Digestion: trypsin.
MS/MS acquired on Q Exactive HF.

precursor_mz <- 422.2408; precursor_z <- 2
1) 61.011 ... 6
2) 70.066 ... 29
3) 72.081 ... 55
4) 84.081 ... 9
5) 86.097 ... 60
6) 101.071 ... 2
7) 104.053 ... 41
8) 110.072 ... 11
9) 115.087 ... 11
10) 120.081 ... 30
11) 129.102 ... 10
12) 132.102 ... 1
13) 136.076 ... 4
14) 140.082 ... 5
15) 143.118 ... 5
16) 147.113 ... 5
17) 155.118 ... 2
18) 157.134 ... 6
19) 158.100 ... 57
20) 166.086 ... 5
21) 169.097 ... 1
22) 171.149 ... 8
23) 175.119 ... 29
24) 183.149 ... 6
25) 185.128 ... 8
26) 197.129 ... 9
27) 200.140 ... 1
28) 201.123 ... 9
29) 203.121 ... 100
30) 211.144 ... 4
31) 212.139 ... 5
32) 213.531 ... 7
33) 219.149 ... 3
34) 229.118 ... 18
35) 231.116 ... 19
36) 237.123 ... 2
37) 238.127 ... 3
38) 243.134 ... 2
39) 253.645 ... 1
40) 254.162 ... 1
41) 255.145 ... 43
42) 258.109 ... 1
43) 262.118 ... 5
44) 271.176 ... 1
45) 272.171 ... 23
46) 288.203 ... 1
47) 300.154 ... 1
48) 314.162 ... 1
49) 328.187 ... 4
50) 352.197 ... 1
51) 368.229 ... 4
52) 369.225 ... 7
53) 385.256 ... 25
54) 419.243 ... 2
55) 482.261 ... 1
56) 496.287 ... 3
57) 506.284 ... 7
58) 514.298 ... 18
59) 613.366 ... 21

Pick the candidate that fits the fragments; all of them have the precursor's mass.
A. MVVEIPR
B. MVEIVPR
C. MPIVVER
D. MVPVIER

It is A, MVVEIPR.

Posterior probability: 98%
Identified fragments:
| m/z | ion |
|---|---|
| 70.066 | imm P |
| 72.081 | imm V |
| 86.097 | imm L/I |
| 104.053 | imm M |
| 175.119 | y1 |
| 183.149 | int IP-CO |
| 201.123 | int VE-CO |
| 203.121 | a2 |
| 211.144 | int IP |
| 229.118 | int VE |
| 231.116 | b2 |
| 243.134 | int EI |
| 254.162 | y2-H2O |
| 255.145 | y2-NH3 |
| 272.171 | y2 |
| 328.187 | int VVE |
| 368.229 | y3-NH3 |
| 385.256 | y3 |
| 496.287 | y4-H2O |
| 514.298 | y4 |
| 613.366 | y5 |